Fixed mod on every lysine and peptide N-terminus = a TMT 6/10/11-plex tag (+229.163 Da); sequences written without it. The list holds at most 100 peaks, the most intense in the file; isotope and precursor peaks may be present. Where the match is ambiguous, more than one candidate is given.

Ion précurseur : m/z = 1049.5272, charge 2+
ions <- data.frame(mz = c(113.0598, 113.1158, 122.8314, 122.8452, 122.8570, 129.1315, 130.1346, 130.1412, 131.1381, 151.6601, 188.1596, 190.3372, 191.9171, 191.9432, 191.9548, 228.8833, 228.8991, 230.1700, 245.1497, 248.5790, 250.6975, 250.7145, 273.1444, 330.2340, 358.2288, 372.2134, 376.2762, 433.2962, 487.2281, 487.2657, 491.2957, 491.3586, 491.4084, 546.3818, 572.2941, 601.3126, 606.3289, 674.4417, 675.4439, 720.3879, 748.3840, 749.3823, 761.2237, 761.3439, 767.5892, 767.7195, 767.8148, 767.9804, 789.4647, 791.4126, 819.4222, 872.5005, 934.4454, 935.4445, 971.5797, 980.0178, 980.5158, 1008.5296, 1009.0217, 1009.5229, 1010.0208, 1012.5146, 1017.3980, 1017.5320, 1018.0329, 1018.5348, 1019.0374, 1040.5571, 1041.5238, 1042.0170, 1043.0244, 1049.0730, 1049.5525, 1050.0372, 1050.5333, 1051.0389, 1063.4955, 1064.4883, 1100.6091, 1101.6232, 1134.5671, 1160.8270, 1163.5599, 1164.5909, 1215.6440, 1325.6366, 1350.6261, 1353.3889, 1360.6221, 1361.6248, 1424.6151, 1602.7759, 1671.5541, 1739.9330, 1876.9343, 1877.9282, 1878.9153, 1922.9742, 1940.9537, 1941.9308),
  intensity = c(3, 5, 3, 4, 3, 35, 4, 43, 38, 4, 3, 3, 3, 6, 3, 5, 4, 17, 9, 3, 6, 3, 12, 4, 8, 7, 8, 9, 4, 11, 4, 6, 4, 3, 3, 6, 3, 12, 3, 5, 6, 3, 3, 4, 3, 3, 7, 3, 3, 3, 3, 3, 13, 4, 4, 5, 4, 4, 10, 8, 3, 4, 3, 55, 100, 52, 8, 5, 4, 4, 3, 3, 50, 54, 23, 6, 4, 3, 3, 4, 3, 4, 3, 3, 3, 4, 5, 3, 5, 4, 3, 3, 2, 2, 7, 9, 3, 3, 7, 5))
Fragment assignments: 433.30 = y_2, 546.38 = y_3, 674.44 = y_4, 789.46 = y_5, 358.23 = b_1, 487.27 = b_2, 601.31 = b_3, 748.38 = b_4, 819.42 = b_5, 934.45 = b_6, 1063.50 = b_7, 1424.62 = b_10, 872.50 = y_6-CH4SO, 1100.61 = y_8-CH4SO, 1215.64 = y_9-CH4SO, 1360.62 = b_10-CH4SO, 330.23 = a_1, 720.39 = a_4, 1017.53 = parent-CH4SO++, 230.17 = whole tag, 129.13 = reporter ion, 130.13 = reporter ion, 130.14 = reporter ion, 131.14 = reporter ion, 675.44 = y_4 M+1, 749.38 = b_4 M+1, 935.44 = b_6 M+1, 1018.03 = parent-CH4SO++ M+1, 1018.53 = parent-CH4SO++ M+2, 1019.04 = parent-CH4SO++ M+3, 1361.62 = b_10-CH4SO M+1
Call: QENFADEVM(+15.99)DQIKG
Estimated confidence: 0.99
Molecular formula: C84[13C]8H146N20[15N]2O31S
Calculated mass: 2097.0454 Da
Precursor mass error: -2.7 ppm
Intensity explained: 53%
Bonds covered: 11 of 13
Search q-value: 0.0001
Precursor neutral mass: 2097.040 Da

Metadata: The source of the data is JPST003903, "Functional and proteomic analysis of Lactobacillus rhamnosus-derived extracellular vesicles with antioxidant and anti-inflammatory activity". The material is from Lacticaseibacillus rhamnosus. The sample: strain: BS-Pro-8 (KCTC 15876BP); material: bacterial vesicles (extracellular vesicles and cell-derived vesicles, pooled); method: TMT 6-plex, nano-LC C18, Orbitrap Exploris 480; tmt channels: extracellular vesicles and cell-derived vesicles. For digestion, trypsin was used. The data were collected using HCD fragmentation.